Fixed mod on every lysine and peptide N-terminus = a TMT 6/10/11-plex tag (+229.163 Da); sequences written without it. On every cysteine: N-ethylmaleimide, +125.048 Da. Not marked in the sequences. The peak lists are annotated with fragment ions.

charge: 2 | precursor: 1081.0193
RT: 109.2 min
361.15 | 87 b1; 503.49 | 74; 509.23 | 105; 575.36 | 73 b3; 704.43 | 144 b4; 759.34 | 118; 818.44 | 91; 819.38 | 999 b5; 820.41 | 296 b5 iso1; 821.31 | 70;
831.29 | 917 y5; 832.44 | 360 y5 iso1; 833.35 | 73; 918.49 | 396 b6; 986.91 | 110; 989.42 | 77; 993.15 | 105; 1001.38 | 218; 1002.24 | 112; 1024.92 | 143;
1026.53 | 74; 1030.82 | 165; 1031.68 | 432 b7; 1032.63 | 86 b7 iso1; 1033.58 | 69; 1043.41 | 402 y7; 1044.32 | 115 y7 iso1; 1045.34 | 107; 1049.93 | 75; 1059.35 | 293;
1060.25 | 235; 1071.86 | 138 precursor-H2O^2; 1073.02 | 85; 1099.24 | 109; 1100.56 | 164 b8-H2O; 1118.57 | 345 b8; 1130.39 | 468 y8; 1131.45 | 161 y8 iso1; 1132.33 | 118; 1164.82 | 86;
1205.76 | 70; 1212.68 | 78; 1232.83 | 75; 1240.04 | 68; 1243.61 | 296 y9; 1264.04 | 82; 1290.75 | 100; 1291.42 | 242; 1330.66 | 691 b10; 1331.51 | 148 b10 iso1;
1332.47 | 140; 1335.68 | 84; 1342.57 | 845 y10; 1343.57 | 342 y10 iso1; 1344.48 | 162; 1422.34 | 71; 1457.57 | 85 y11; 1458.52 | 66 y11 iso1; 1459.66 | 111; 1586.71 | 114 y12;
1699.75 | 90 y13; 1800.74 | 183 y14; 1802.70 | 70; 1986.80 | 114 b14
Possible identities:
1. MTIEDVLSPDTCVCR, near certain, 99%
PTMs: only the fixed ones | Error: +6.3 ppm | Bonds covered: 10 of 14 | Protein match: G-patch domain and KOW motifs-containing protein (Gpkow, Q56A08) | Residues whose order the peaks leave open: P9-D10, T11-C14

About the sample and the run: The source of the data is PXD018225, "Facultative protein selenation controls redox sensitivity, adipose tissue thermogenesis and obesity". This sample is of Mus musculus origin. Protease: trypsin. For these measurements the instrument was LTQ Orbitrap Velos and fragmentation was done by CID. MS2 resolution: low (0.5 m/z tolerance).